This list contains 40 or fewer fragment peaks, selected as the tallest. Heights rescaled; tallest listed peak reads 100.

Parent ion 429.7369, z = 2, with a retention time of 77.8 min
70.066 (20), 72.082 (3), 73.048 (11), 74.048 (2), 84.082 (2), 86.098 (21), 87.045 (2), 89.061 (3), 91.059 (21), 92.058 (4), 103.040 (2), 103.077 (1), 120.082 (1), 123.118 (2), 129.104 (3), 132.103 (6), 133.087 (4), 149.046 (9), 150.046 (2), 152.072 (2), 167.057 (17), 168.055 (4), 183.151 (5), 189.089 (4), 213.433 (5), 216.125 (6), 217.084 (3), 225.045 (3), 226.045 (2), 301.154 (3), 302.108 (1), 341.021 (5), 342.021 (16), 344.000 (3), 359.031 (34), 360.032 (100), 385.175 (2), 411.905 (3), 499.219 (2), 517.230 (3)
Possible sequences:
1. SESVNPIL (prob. 0.90)
Mods: none; Elemental formula: C37H63N9O14; Precursor mass error: +11.4 ppm; Share of listed intensity explained: 19%; Bonds covered: 3 of 7; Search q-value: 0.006; From protein: Abnormal spindle-like microcephaly-associated protein (ASPM, Q8IZT6); Residues: 384-391
Peak assignments: 132.103 y1+ +L, 217.084 b2+ +SE, 517.230 b5+ +SVN, 385.175 b4-H2O+, 499.219 b5-H2O+, 189.089 a2+, 70.066 immonium P, 72.082 immonium V, 86.098 immonium L/I

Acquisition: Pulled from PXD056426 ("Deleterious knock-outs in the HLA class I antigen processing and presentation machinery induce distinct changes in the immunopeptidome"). This sample is of Homo sapiens origin. Conditions of this sample: strain: HAP1; material: cultured cells; extract: HLA class I immunopeptides (W6/32 immunoprecipitation). The analysis was done without digesting the sample with a protease. Spectra were acquired by HCD fragmentation; the instrument was Q Exactive HF.